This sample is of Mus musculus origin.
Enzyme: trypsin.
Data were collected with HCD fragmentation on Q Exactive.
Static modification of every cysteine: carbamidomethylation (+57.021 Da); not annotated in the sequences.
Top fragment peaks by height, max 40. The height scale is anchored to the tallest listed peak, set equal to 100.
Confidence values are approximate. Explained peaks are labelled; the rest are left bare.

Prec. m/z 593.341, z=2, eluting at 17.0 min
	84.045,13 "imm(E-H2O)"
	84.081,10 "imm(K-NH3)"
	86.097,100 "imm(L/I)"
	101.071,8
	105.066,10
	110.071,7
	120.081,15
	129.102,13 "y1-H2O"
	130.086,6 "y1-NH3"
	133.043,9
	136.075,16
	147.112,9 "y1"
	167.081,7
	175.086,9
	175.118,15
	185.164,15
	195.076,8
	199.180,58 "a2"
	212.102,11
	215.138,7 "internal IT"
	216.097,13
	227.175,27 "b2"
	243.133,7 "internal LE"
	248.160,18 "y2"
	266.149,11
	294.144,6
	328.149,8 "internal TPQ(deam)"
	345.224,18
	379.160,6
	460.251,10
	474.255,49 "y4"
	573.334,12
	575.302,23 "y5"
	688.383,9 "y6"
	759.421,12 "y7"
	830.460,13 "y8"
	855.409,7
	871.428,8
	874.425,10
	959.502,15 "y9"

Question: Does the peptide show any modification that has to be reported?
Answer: Yes, modified as follows: deamidation on Q9.

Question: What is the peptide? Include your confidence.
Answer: LLEAAITPQ(deam)TK
Posterior probability: 98%

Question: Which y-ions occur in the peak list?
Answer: y1, y2, y4, y5, y6, y7, y8 and y9.

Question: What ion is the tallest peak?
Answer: The peak at m/z 86.097 belongs to imm(L/I), i.e. the immonium ion of leucine or isoleucine.